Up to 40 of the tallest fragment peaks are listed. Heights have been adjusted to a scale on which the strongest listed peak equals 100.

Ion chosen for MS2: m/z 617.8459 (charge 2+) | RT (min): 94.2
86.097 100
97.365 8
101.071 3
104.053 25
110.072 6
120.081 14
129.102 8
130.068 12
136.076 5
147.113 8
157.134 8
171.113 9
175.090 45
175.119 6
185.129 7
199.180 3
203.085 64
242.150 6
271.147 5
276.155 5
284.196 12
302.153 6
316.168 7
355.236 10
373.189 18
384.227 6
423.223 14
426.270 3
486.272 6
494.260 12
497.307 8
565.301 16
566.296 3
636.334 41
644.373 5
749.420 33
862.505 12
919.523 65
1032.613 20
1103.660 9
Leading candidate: MAIGLIAAAFEK
Certainty: 99%
Also possible: none found
Mods: none
Error: -1.5 ppm
Explained intensity: 88%
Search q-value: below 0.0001
Protein: Periplasmic binding protein/LacI transcriptional regulator (Pden_4846, A1BBL2)
Protein's organism: Paracoccus denitrificans
Precursor neutral mass: 1233.677 Da
Residues whose order the peaks leave open: none
Assigned peaks:
- imm L/I, 86.10
- imm M, 104.05
- imm F, 120.08
- y1-18, 129.10
- y1, 147.11
- internal AI-28, 157.13
- internal IG, 171.11
- a2, 175.09
- internal AI, 185.13
- b2, 203.09
- internal AIG, 242.15
- y2, 276.16
- internal IGL, 284.20
- b3, 316.17
- internal AIGL, 355.24
- b4, 373.19
- y3, 423.22
- b5, 486.27
- y4, 494.26
- y5, 565.30
- y6, 636.33
- y7, 749.42
- y8, 862.51
- y9, 919.52
- y10, 1032.61
- y11, 1103.66

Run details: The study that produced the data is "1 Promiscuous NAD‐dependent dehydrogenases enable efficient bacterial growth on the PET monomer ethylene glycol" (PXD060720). Species sampled: Paracoccus denitrificans SD1. Sample details: material: cells. Proteins were proteolysed with trypsin. Instrument used: Orbitrap Exploris 480. Fragmentation used: HCD.